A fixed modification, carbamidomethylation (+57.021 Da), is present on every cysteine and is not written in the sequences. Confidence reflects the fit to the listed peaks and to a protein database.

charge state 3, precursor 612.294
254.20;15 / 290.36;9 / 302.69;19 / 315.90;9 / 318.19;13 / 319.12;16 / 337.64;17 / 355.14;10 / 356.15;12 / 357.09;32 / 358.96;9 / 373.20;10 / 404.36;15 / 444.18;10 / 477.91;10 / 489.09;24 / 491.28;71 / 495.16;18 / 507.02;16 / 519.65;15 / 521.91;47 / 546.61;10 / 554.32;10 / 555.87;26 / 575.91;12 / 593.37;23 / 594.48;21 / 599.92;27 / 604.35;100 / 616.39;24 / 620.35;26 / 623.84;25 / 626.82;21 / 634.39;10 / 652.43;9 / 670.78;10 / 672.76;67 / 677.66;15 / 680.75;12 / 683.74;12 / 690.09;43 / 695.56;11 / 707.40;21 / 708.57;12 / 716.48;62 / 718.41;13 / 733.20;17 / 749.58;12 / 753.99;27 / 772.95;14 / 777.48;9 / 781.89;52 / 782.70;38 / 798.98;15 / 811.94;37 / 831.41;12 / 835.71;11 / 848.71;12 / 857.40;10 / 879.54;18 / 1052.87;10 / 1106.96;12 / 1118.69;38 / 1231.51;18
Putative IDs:
- LPAAAALGS(ph)GDGGILSNDR (prob. 99%)
Mods: phosphorylation on S9
Molecular formula: C73H124N23O30P
Calculated mass: 1833.8622 Da
Bonds covered: 8 of 18
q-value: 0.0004
Neutral mass: 1833.860 Da
Stretches of unproven order: L1-A3, L7-D11, D18-R19
What each peak is: 290.36: y2, 404.36: y3, 491.28: y4, 604.35: y5, 831.41: y8, 670.78: y13^2, 777.48: y16^2, 495.16: b6, 1118.69: b13, 1231.51: b14, 616.39: b14^2, 672.76: b15^2, 716.48: b16^2, 623.84: b15-H3PO4^2, 707.40: b16-H2O^2, 781.89: b18-H3PO4^2, 254.20: a3

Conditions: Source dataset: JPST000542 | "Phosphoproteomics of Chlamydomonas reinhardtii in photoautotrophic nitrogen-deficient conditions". The study asks which phosphorylation events depend on the kinase TAR1 in Chlamydomonas reinhardtii under photoautotrophic nitrogen-deficient conditions with air containing 5% CO2. Wild type, the tar1-1 mutant and a third line (C1, probably a complemented line) were sampled at 0, 0.5 and 6 h, with four replicates each, for phosphoproteomics. Recorded for this sample: organism: Chlamydomonas reinhardtii; material: cells; genotype: wild type; medium: photoautotrophic, nitrogen-deficient, air with 5% CO2. Cleavage enzyme: trypsin. MS/MS acquired on LTQ Orbitrap. The fragment scans are low resolution (about ±0.5 m/z).